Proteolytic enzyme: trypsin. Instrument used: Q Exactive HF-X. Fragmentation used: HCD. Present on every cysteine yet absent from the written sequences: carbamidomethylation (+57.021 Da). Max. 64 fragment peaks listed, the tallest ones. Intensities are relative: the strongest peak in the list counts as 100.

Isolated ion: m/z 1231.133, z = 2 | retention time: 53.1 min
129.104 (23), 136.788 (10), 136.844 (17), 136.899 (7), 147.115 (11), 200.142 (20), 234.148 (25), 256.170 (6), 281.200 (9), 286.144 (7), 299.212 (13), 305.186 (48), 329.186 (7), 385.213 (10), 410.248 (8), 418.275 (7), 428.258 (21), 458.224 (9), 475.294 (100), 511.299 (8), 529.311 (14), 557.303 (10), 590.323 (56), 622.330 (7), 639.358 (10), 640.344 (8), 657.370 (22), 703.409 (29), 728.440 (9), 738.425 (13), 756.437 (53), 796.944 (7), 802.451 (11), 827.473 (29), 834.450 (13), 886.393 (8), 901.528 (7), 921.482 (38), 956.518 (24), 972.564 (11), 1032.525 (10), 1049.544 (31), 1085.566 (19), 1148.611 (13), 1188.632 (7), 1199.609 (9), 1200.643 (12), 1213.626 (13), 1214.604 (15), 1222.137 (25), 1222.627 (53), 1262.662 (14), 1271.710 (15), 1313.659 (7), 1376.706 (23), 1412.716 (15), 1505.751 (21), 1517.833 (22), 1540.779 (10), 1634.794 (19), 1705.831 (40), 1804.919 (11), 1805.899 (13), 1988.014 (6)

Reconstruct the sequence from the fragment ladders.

The 2+ precursor at m/z 1231.133 corresponds to a neutral mass of 2460.251 Da.

y ladder as read from the C-terminus, with water plus a proton (19.018) as the base:
y1 147.115: +128.097 = K
y2 234.148: +87.033 = S
y3 305.186: +71.038 = A
y4 418.275: +113.089 = L/I
y5 475.294: +57.019 = G
y6 590.323: +115.029 = D
y7 703.409: +113.086 = L/I
y8 834.450: +131.041 = M
y9 921.482: +87.032 = S
y10 1049.544: +128.062 = Q
y11 1148.611: +99.067 = V
y12 1262.662: +114.051 = N
y13 1376.706: +114.044 = N
y14 1505.751: +129.045 = E
y15 1634.794: +129.043 = E
y16 1705.831: +71.037 = A
Going from the last y ion to the whole peptide (MH+): 755.43 = an open gap

b series from the N-terminal end, starting value H+ (1.007):
b2 200.142: +199.135 = maybe A + K; order not shown
b3 299.212: +99.070 = V
b4 428.258: +129.046 = E
b5 529.311: +101.053 = T
b6 657.370: +128.059 = Q
b7 756.437: +99.067 = V
b8 827.473: +71.036 = A
b9 956.518: +129.045 = E
b10 1085.566: +129.048 = E
b11 1199.609: +114.043 = N
b12 1313.659: +114.050 = N
b13 1412.716: +99.057 = V
b14 1540.779: +128.063 = Q

These singly charged ions give only part of the sequence: (199.135 Da)VETQVAEENNVQSMLDGLASK. L is written for L/I.

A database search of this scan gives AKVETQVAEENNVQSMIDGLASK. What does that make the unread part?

Gap 199.135 -> AK (199.132)
Its calculated mass is 2460.217 Da, and the precursor gives 2460.251.

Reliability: 99%
Peak annotations:
- y(5), 475.294
- y(6), 590.323
- parent-NH3^2, 1222.627
- b(7), 756.437
- y(3), 305.186
- y(16), 1705.831
- y(9), 921.482
- y(10), 1049.544
- y(7), 703.409
- b(8), 827.473
- y(2), 234.148
- parent-H2O^2, 1222.137
- b(9), 956.518
- y(1)-H2O, 129.104
- y(13), 1376.706
- b(6), 657.370
- b(4), 428.258
- y(14), 1505.751
- b(2), 200.142
- y(15), 1634.794
- b(10), 1085.566
- b(13), 1412.716
- b(5), 529.311
- y(12), 1262.662
- y(8), 834.450
- b(7)-H2O, 738.425
- y(11), 1148.611
- b(3), 299.212
- y(1), 147.115
- b(6)-H2O, 639.358
- y(10)-NH3, 1032.525
- b(14), 1540.779
- a(7), 728.440
- b(11), 1199.609
- b(3)-H2O, 281.200
- b(5)-H2O, 511.299
- b(6)-NH3, 640.344
- b(4)-H2O, 410.248
- b(12), 1313.659
- int(IDG), 286.144
- y(4), 418.275
- int(TQV), 329.186